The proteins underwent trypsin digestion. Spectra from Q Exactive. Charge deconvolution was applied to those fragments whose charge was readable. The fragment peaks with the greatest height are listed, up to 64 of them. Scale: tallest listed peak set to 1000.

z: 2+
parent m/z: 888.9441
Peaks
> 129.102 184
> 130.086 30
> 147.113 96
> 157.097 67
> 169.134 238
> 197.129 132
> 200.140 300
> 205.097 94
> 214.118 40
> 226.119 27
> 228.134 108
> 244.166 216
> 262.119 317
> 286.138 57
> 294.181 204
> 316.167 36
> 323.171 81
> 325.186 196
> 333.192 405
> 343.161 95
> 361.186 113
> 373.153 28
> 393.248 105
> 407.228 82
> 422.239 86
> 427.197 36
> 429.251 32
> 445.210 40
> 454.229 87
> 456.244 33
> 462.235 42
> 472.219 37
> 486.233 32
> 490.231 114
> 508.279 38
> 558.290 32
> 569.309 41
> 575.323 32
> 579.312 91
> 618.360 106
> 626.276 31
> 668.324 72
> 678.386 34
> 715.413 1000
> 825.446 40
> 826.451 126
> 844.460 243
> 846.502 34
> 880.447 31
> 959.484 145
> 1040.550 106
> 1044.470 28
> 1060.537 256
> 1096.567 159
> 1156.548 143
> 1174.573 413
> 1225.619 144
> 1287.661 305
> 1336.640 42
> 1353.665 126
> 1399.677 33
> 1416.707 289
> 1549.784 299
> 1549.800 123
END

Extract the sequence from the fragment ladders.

The precursor at m/z 888.9441 with charge 2+ has a neutral mass of 1775.874 Da.

From a start of water plus a proton (19.018), the y ions read from the C-terminal end:
y1 147.113: +128.095 = K
y2 294.181: +147.068 = F
y3 393.248: +99.067 = V
y5 618.360: +225.112 = a gap that could be P + Q
y6 715.413: +97.053 = P
y7 844.460: +129.047 = E
y8 959.484: +115.024 = D
y9 1060.537: +101.053 = T
y10 1174.573: +114.036 = N
y11 1287.661: +113.088 = L/I
y12 1416.707: +129.046 = E
Interval from the last y ion to the full peptide (MH+): 360.17 = a gap that this step does not resolve

The b-ion series, read from the N-terminus, with a start of 1.007 (one proton):
b2 205.097: +204.090 = a gap that could be F + G
b3 262.119: +57.022 = G
b4 361.186: +99.067 = V
b5 490.231: +129.045 = E

The steps fix (204.090 Da)GVELNTDEP(225.112 Da)VFK, where a mass stands for residues that they leave open. L stands for leucine or isoleucine, which have the same mass.

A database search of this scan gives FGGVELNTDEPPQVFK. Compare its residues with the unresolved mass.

FG weighs 204.090, for the gap of 204.090.
PQ weighs 225.111, for the gap of 225.112.
Calculated mass 1775.873 Da; observed 1775.874 Da.

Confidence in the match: firm, 99%
Ions assigned:
y1-H2O	129.102
y1-NH3	130.086
y1	147.113
GV internal	157.097
LN-CO internal	200.140
b2	205.097
GGV internal	214.118
PQ internal	226.119
LN internal	228.134
b3	262.119
GVE internal	286.138
y2	294.181
PPQ internal	323.171
PQV internal	325.186
a4	333.192
GGVE internal	343.161
b4	361.186
y3	393.248
PPQV internal	422.239
VELN internal	456.244
a5	462.235
b5-H2O	472.219
b5	490.231
PPQVF internal	569.309
y5	618.360
y6	715.413
y7-H2O	826.451
y7	844.460
y8	959.484
b10-H2O	1044.470
y9	1060.537
y10	1174.573
y11	1287.661
y12-NH3	1399.677
y12	1416.707